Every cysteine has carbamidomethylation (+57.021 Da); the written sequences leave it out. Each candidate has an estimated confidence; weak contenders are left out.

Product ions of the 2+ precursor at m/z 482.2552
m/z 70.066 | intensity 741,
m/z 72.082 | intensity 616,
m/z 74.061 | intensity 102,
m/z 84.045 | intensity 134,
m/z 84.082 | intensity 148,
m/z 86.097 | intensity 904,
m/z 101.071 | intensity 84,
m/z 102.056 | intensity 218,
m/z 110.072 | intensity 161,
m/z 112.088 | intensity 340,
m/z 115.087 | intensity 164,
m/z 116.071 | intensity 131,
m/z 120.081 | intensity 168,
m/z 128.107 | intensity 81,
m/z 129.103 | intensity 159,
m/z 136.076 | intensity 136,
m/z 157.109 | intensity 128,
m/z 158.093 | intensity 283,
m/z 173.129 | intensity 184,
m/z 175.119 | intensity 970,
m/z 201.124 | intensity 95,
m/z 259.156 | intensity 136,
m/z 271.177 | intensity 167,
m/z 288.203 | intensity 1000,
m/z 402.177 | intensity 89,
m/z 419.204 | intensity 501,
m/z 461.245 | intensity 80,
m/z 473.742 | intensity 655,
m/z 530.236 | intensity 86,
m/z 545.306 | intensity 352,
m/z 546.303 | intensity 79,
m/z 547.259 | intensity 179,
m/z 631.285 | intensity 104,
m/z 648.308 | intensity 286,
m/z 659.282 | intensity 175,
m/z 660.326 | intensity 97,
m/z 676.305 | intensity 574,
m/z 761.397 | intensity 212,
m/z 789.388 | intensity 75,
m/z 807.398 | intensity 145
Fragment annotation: 175.119 y1 +R, 288.203 y2 +L, 545.306 y4 +QE, 660.326 y5 +D, 807.398 y6 +F, 419.204 b3 +RFD, 547.259 b4 +Q, 676.305 b5 +E, 789.388 b6 +L, 157.109 y1-H2O, 158.093 y1-NH3, 271.177 y2-NH3, 402.177 b3-NH3, 530.236 b4-NH3, 659.282 b5-NH3, 648.308 a5, 761.397 a6, 473.742 parent-NH3++, 84.045 immonium E-H2O, 86.097 immonium L/I, 101.071 immonium Q, 102.056 immonium E, 112.088 immonium R-NH3, 120.081 immonium F
Leading candidate: RFDQELR
Probability correct: 99%
Competing matches: nothing close
Mods: none | Formula: C41H66N14O13 | Share of listed intensity explained: 72% | Precursor neutral mass: 962.496 Da | Residues the ladder does not order: none

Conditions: Material from Mus musculus was analysed. Sample details: strain: GAN-KP gastric cancer cells; material: extracellular vesicles from conditioned medium. Protease: trypsin. Acquired on Q Exactive.